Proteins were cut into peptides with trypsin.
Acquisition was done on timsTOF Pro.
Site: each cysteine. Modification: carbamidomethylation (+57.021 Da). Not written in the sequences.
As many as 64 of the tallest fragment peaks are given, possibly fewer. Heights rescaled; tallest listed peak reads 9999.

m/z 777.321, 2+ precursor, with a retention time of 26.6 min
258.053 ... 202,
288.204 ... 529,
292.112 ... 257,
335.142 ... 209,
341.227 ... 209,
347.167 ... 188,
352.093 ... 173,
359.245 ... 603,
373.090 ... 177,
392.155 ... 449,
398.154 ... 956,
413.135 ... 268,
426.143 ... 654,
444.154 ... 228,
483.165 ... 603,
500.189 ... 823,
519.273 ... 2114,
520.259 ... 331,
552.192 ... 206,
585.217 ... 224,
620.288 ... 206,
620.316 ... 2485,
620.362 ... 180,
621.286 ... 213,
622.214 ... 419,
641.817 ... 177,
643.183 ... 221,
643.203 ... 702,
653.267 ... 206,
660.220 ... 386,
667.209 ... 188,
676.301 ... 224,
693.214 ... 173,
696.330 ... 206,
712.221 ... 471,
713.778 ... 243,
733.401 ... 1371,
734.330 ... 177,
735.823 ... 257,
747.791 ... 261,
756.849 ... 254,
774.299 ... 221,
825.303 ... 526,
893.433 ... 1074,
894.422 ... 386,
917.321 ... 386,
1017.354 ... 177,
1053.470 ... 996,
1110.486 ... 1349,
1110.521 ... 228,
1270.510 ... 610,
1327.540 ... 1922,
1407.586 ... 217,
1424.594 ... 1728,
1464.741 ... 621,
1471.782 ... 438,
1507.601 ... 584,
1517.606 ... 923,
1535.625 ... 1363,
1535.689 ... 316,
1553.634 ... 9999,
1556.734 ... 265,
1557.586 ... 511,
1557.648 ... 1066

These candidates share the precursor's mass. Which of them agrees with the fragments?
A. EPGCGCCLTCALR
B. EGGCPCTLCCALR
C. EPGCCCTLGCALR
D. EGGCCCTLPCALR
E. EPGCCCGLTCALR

A (EPGCGCCLTCALR).

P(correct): 0.99
Interpreted peaks: y2 at 288.20, y3-H2O at 341.23, y3 at 359.25, b4-H2O at 426.14, b4 at 444.15, b5-H2O at 483.17, y4 at 519.27, y5 at 620.32, b6-H2O at 643.20, y6 at 733.40, y7 at 893.43, b9-H2O at 1017.35, y8 at 1053.47, y9 at 1110.49, y10 at 1270.51, y11 at 1327.54, y12-NH3 at 1407.59, y12 at 1424.59, parent at 1553.63